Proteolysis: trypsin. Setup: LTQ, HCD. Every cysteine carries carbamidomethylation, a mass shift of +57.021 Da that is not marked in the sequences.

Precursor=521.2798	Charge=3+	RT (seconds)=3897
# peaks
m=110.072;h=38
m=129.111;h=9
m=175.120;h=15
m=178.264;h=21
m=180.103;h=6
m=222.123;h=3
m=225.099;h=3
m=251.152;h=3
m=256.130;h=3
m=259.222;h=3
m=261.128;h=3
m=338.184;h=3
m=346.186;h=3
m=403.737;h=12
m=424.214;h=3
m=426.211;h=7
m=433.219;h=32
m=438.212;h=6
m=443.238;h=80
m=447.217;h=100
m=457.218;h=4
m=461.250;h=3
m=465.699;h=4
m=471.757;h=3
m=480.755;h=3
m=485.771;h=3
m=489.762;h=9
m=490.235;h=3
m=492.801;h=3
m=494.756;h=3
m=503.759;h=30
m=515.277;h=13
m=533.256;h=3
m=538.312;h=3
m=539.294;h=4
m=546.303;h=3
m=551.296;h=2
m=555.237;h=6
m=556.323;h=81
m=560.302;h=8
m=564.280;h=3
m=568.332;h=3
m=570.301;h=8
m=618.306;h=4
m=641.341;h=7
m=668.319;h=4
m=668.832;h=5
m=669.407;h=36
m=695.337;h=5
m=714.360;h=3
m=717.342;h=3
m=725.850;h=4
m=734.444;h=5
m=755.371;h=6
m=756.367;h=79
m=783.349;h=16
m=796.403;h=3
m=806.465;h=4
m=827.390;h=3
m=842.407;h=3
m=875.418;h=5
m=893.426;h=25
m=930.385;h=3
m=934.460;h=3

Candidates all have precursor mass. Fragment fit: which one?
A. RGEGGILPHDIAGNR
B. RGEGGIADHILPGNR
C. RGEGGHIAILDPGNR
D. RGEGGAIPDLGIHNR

RGEGGIADHILPGNR, listed as B. b and y ions matched: 4 for A, 17 for B, 6 for C and 5 for D.

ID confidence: 99%
Fragment ions: 175.120 (y1) | 346.186 (y3) | 443.238 (y4) | 222.123 (y4^2) | 556.323 (y5) | 669.407 (y6) | 806.465 (y7) | 403.737 (y7^2) | 461.250 (y8^2) | 457.218 (b5) | 570.301 (b6) | 641.341 (b7) | 756.367 (b8) | 893.426 (b9) | 447.217 (b9^2) | 503.759 (b10^2) | 560.302 (b11^2) | 426.211 (y4-17) | 539.294 (y5-17) | 875.418 (b9-18) | 438.212 (b9-18^2) | 494.756 (b10-18^2) | 551.296 (b11-18^2) | 515.277 (p-18^3) | 251.152 (HI internal) | 110.072 (imm. H)